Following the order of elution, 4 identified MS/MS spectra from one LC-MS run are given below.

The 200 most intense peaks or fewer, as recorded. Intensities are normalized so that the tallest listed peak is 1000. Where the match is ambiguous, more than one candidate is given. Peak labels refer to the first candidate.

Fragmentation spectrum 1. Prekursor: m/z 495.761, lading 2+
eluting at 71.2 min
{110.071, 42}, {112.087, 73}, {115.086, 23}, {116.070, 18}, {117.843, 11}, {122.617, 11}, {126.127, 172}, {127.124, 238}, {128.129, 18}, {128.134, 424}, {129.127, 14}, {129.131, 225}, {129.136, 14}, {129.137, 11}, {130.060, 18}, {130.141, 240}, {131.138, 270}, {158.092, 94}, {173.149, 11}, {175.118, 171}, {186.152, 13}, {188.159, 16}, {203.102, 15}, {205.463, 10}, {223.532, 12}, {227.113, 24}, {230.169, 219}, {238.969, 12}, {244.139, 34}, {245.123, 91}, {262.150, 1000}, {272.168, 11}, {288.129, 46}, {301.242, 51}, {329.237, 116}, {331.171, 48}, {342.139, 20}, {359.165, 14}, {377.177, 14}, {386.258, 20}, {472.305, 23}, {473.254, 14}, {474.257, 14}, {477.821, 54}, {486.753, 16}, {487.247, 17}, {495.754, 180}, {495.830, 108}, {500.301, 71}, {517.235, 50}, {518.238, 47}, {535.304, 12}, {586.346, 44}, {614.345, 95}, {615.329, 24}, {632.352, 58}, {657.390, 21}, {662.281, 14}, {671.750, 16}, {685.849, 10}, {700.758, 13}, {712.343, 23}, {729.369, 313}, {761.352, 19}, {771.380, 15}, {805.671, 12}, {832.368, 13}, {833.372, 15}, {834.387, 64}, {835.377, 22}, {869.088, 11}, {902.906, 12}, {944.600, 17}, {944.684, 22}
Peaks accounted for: 175.118 = y1 +R; 262.150 = y2 +S; 377.177 = y3 +N[Deamidated]; 662.281 = y6 +GNN; 329.237 = b1 +[TMT6plex]-V; 386.258 = b2 +G; 500.301 = b3 +N; 614.345 = b4 +N; 729.369 = b5 +N[Deamidated]; 158.092 = y1-NH3; 244.139 = y2-H2O; 245.123 = y2-NH3; 359.165 = y3-H2O; 712.343 = b5-NH3; 301.242 = a1; 472.305 = a3; 586.346 = a4; 486.753 = p-H2O^2+; 487.247 = p-NH3^2+; 112.087 = imm. R-NH3; 230.169 = tag ion; 126.127 = tag reporter; 127.124 = tag reporter; 128.129 = tag reporter; 128.134 = tag reporter; 129.127 = tag reporter; 129.131 = tag reporter; 129.136 = tag reporter; 129.137 = tag reporter; 130.141 = tag reporter; 131.138 = tag reporter
Best hit: [TMT6plex]-VGNNN[Deamidated]SR - very strong, 99%
Theoretical neutral mass: 989.5093 Da; Explained intensity: 77%

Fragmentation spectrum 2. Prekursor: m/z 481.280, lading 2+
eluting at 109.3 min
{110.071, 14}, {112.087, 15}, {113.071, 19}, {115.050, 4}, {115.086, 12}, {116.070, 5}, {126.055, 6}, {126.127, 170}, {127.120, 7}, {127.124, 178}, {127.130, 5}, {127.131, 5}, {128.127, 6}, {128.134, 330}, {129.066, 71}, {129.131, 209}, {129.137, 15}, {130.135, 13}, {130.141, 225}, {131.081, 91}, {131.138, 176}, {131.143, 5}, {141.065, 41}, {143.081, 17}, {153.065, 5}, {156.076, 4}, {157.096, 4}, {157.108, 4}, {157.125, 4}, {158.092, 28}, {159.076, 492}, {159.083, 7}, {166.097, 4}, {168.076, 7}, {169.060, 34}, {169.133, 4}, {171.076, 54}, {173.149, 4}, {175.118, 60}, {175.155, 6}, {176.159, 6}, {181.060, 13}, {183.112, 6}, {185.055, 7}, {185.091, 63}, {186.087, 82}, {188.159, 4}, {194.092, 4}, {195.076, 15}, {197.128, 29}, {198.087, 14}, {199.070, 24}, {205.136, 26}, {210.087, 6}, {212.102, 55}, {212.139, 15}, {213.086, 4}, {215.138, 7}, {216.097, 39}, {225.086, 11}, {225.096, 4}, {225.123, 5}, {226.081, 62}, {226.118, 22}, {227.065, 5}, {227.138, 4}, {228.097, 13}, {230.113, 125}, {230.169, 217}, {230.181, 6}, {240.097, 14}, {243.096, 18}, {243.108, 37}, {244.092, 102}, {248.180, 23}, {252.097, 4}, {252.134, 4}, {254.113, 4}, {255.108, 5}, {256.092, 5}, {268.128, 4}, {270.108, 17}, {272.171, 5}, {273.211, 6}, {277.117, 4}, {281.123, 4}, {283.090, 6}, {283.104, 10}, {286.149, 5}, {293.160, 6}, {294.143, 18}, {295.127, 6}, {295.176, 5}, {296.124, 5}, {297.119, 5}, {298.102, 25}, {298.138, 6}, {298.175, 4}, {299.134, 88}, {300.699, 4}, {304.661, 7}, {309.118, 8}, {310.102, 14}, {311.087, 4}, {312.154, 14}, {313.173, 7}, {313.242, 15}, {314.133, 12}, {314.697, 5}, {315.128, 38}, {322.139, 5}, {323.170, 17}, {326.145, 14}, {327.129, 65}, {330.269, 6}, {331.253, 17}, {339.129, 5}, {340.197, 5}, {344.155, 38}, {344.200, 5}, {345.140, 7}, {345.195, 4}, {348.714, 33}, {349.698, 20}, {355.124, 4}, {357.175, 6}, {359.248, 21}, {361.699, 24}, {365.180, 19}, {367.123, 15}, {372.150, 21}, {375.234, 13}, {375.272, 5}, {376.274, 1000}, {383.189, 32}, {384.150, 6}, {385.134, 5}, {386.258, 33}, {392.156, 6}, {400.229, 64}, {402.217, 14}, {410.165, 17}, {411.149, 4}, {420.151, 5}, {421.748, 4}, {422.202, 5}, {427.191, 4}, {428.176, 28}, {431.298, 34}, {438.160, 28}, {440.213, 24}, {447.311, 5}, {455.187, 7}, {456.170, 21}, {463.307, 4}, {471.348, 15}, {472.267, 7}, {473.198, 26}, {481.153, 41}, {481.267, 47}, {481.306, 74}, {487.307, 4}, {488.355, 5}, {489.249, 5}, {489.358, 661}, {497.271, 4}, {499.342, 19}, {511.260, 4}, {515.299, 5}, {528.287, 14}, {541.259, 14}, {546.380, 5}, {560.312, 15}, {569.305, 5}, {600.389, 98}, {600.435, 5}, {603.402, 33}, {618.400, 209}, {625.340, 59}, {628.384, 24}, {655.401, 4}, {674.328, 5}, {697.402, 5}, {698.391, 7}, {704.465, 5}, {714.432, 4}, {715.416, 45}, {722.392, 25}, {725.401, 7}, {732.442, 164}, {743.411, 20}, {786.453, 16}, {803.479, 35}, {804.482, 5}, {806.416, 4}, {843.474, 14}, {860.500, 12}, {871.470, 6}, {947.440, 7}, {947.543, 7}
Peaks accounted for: 376.274 = y1 +K[TMT6plex]; 489.358 = y2 +I; 618.400 = y3 +E; 732.442 = y4 +N; 803.479 = y5 +A; 860.500 = y6 +G; 159.076 = b2 +TG; 230.113 = b3 +A; 344.155 = b4 +N; 473.198 = b5 +E; 359.248 = y1-NH3; 471.348 = y2-H2O; 600.389 = y3-H2O; 714.432 = y4-H2O; 715.416 = y4-NH3; 786.453 = y5-NH3; 843.474 = y6-NH3; 421.748 = y6-H2O^2+; 141.065 = b2-H2O; 212.102 = b3-H2O; 326.145 = b4-H2O; 327.129 = b4-NH3; 455.187 = b5-H2O; 456.170 = b5-NH3; 472.267 = p-H2O^2+; 129.066 = internal-GA; 158.092 = internal-AN-CO; 186.087 = internal-AN; 216.097 = internal-NE-CO; 226.081 = internal-NE-H2O; 243.108 = internal-GAN; 244.092 = internal-NE; 297.119 = internal-ANE-H2O; 315.128 = internal-ANE; 357.175 = internal-NEI; 372.150 = internal-GANE; 230.169 = tag ion; 126.127 = tag reporter; 127.120 = tag reporter; 127.124 = tag reporter; 127.130 = tag reporter; 127.131 = tag reporter; 128.127 = tag reporter; 128.134 = tag reporter; 129.131 = tag reporter; 129.137 = tag reporter; 130.135 = tag reporter; 130.141 = tag reporter; 131.138 = tag reporter; 131.143 = tag reporter; 804.482 = y5 isotope
Best hit: TGANEIK[TMT6plex] - very strong, 99%
Theoretical neutral mass: 960.5443 Da; Explained intensity: 71%

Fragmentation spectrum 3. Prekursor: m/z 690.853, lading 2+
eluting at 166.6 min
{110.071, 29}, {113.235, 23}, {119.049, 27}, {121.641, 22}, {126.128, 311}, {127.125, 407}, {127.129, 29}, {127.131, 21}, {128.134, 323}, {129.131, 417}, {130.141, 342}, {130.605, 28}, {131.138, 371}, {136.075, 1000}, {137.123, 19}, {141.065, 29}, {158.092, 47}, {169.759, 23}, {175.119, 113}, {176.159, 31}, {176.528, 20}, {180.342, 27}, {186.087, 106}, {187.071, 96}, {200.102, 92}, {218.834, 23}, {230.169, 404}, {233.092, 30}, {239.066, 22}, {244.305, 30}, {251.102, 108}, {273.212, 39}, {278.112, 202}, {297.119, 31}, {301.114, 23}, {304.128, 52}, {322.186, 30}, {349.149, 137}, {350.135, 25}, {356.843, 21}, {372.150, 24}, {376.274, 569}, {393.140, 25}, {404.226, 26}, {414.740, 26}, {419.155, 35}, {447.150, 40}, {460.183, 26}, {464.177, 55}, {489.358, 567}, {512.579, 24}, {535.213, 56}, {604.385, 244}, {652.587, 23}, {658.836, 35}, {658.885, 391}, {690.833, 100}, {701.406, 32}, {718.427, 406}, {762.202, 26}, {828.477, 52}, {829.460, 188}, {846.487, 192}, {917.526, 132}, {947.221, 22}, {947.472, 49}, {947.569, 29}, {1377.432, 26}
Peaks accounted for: 376.274 = y1 +K[TMT6plex]; 489.358 = y2 +L; 604.385 = y3 +D; 718.427 = y4 +N; 846.487 = y5 +Q; 917.526 = y6 +A; 187.071 = b2 +AD; 350.135 = b3 +Y; 464.177 = b4 +N; 535.213 = b5 +A; 701.406 = y4-NH3; 828.477 = y5-H2O; 829.460 = y5-NH3; 414.740 = y5-H2O^2+; 447.150 = b4-NH3; 158.092 = internal-NA-CO; 186.087 = internal-NA; 200.102 = internal-AQ; 278.112 = internal-YN; 349.149 = internal-YNA; 393.140 = internal-DYN; 136.075 = imm. Y; 230.169 = tag ion; 126.128 = tag reporter; 127.125 = tag reporter; 127.129 = tag reporter; 127.131 = tag reporter; 128.134 = tag reporter; 129.131 = tag reporter; 130.141 = tag reporter; 131.138 = tag reporter
Best hit: ADYNAQNDLK[TMT6plex] - very strong, 99%
Theoretical neutral mass: 1379.6884 Da; Explained intensity: 81%

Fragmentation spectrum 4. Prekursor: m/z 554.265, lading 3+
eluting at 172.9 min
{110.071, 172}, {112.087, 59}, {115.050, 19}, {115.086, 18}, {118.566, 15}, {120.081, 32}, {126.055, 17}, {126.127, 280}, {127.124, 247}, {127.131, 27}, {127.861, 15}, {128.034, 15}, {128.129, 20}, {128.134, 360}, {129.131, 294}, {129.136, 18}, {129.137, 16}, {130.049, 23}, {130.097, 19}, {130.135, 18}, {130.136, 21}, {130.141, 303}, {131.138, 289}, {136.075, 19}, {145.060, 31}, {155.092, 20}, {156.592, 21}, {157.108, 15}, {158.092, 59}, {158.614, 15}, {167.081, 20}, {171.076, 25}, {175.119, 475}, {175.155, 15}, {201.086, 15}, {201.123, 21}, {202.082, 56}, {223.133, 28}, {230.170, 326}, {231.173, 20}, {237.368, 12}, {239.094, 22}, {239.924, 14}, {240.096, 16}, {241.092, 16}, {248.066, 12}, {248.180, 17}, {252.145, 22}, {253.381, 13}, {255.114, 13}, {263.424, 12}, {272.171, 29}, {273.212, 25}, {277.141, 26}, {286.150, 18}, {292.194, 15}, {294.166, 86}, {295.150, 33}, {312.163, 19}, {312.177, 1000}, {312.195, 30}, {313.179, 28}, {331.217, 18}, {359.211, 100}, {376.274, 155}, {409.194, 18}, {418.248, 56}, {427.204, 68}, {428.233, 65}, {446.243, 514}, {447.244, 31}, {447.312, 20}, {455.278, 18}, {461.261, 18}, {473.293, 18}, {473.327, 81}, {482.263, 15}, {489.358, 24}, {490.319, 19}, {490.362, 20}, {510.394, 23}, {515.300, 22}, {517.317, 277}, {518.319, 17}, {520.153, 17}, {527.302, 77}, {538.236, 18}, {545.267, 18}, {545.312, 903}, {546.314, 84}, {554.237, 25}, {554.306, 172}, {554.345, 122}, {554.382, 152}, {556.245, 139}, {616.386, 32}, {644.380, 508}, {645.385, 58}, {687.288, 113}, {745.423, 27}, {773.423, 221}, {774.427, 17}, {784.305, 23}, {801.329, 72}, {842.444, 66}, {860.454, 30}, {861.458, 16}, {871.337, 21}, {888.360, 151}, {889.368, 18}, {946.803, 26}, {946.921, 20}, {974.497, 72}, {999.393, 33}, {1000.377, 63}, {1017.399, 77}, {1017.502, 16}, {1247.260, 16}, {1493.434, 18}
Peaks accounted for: 175.119 = y1 +R; 312.177 = y2 +H; 156.592 = y2^2+; 427.204 = y3 +N[Deamidated]; 556.245 = y4 +E; 687.288 = y5 +M; 801.329 = y6 +N; 888.360 = y7 +S; 1017.399 = y8 +E; 359.211 = b1 +[TMT6plex]-E; 446.243 = b2 +S; 545.312 = b3 +V; 644.380 = b4 +V; 773.423 = b5 +E; 860.454 = b6 +S; 974.497 = b7 +N; 157.108 = y1-H2O; 158.092 = y1-NH3; 294.166 = y2-H2O; 295.150 = y2-NH3; 409.194 = y3-H2O; 538.236 = y4-H2O; 784.305 = y6-NH3; 871.337 = y7-NH3; 999.393 = y8-H2O; 1000.377 = y8-NH3; 428.233 = b2-H2O; 527.302 = b3-H2O; 842.444 = b6-H2O; 331.217 = a1; 418.248 = a2; 517.317 = a3; 616.386 = a4; 745.423 = a5; 202.082 = internal-SN; 110.071 = imm. H; 112.087 = imm. R-NH3; 230.170 = tag ion; 126.127 = tag reporter; 127.124 = tag reporter; 127.131 = tag reporter; 128.129 = tag reporter; 128.134 = tag reporter; 129.131 = tag reporter; 129.136 = tag reporter; 129.137 = tag reporter; 130.135 = tag reporter; 130.136 = tag reporter; 130.141 = tag reporter; 131.138 = tag reporter; 231.173 = tag ion isotope; 313.179 = y2 isotope; 447.244 = b2 isotope; 518.319 = a3 isotope; 546.314 = b3 isotope; 645.385 = b4 isotope; 774.427 = b5 isotope; 861.458 = b6 isotope; 889.368 = y7 isotope
Best hit: [TMT6plex]-ESVVESNMEN[Deamidated]HR - very strong, 99%
Theoretical neutral mass: 1659.7725 Da; Explained intensity: 82%

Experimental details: Organism: Chlamydomonas reinhardtii. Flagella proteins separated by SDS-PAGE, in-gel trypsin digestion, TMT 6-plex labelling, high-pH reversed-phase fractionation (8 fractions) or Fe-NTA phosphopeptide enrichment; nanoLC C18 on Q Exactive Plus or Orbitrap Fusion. The proteins underwent trypsin digestion. Note that fragmentation was by HCD.